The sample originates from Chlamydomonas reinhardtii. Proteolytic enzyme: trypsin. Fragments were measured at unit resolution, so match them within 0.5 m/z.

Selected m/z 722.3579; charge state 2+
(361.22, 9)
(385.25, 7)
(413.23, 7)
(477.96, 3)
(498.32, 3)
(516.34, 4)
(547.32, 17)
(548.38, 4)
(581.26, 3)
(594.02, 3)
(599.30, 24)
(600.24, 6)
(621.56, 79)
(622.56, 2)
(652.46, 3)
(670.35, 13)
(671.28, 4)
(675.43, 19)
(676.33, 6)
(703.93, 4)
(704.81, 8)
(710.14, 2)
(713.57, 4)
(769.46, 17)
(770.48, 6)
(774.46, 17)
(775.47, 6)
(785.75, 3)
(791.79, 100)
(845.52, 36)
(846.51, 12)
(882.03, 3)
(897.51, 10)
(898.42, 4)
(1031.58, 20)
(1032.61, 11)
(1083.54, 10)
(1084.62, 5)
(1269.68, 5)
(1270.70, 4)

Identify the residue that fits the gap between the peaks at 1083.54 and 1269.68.
A gap of 186.14 fits tryptophan (W), residue mass 186.08.

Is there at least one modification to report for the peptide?
No, there is none to report.

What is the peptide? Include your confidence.
SDPLWAVQWWR, 99%

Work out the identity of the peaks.
- y9++, 621.56
- y6, 845.52
- b5, 599.30
- y7, 1031.58
- y4, 675.43
- b7, 769.46
- y5, 774.46
- y3, 547.32
- b6, 670.35
- y6 13C, 846.51
- y7 13C, 1032.61
- b9, 1083.54
- b8, 897.51
- y2, 361.22
- a4, 385.25
- b4, 413.23
- y5 13C, 775.47
- y4 13C, 676.33
- b5 13C, 600.24
- b7 13C, 770.48
- b10, 1269.68
- b9 13C, 1084.62
- b8 13C, 898.42
- b6 13C, 671.28
- p-H2O++, 713.57
- y3 13C, 548.38
- y7++, 516.34
- b10 13C, 1270.70
- b6-H2O, 652.46
- b5-H2O, 581.26

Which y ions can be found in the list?
y2, y3, y4, y5, y6, y7 and y9.

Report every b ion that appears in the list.
b4, b5, b6, b7, b8, b9 and b10.

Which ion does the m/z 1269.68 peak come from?
What appears at m/z 1269.68 is b10, namely the first 10 residues (SDPLWAVQWW), charge 1+.

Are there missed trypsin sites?
The peptide contains none.